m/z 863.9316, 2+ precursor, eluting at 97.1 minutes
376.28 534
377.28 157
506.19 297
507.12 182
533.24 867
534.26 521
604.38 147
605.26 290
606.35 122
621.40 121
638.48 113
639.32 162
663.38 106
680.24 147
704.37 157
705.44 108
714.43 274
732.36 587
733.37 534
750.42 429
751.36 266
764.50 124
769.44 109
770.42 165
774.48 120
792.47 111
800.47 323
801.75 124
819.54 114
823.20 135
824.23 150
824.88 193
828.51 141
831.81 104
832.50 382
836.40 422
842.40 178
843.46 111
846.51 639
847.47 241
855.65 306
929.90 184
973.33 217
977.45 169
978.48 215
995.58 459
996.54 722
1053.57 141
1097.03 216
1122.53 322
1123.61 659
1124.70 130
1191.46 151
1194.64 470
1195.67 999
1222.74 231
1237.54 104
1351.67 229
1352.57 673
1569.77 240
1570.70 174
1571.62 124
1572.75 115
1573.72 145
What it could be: {"[+229.1629]-MGDAQPEMFDK[+229.1629]": "99%"}
PTMs: a TMT 6/10/11-plex tag on the N-terminus and a TMT 6/10/11-plex tag on K11; Molecular formula: C69[13C]8H121N15[15N]2O23S2; Precursor mass error: +0.9 ppm; Intensity explained: 30%; Protein match: tRNA (cytosine(34)-C(5))-methyltransferase, mitochondrial (NSUN3, Q9H649); Protein positions: 197-207; Measured neutral mass: 1725.849 Da; Stretches of unproven order: M1-D3, P6-E7, F9-D10
Fragment assignments: 376.28 = y1+, 377.28 = y1+ isotope, 533.24 = b3+, 604.38 = b4+, 621.40 = y3-NH3+, 638.48 = y3+, 704.37 = a5+, 714.43 = b5-H2O+, 732.36 = b5+, 769.44 = y4+, 978.48 = y6-NH3+, 995.58 = y6+, 1123.61 = y7+, 1124.70 = y7+ isotope, 1194.64 = y8+, 1351.67 = b10+

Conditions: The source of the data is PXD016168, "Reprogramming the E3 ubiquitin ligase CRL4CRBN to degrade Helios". The specimen is from Homo sapiens. The sample: run type: fraction series; strain: Jurkat; material: cells; health: T-cell acute lymphoblastic leukemia cell line; time: 4 hours; tmt channels: vehicle (DMSO) x3, ALV1 1 µM, ALV2 1 µM; fraction: 7. Proteolytic enzyme: trypsin. The instrument was Orbitrap Fusion Lumos, and the fragmentation method was CID. Fragment tolerance: 0.5 m/z.